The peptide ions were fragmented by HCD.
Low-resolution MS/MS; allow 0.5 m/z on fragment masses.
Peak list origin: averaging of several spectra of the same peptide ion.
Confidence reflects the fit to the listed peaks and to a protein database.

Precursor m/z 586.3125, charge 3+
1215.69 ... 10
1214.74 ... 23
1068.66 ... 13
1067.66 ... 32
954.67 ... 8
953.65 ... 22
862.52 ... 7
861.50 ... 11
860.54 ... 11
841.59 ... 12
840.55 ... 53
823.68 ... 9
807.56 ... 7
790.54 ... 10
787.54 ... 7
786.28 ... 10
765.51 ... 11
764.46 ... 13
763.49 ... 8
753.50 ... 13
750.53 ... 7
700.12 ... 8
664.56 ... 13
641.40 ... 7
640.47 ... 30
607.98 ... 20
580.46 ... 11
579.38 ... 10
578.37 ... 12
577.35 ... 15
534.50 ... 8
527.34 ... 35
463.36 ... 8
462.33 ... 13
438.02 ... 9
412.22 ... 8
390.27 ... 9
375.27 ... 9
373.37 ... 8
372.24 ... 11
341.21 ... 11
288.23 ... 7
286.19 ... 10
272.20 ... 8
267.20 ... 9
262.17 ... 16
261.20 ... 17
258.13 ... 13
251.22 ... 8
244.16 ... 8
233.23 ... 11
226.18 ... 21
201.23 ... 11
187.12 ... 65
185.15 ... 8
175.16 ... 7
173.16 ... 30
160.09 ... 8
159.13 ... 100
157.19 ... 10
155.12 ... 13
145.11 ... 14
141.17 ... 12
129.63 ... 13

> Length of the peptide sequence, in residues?
Residues: 16.

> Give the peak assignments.
261.20: y2, 390.27: y3, 527.34: y4, 640.47: y5, 753.50: y6, 840.55: y7, 953.65: y8, 1067.66: y9, 534.50: y9(2+), 1214.74: y10, 607.98: y10(2+), 664.56: y11(2+), 700.12: y12(2+), 750.53: y13(2+), 786.28: y14(2+), 187.12: b2, 258.13: b3, 272.20: b6(2+), 244.16: y2-17, 372.24: y3-18, 341.21: b4-18, 412.22: b5-18, 787.54: b8-17, 159.13: a2, 580.46: precursor-18(3+), 641.40: y5 isotope, 841.59: y7 isotope, 954.67: y8 isotope, 1068.66: y9 isotope, 1215.69: y10 isotope

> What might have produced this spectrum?
DAATALFNLSILHENK (99%)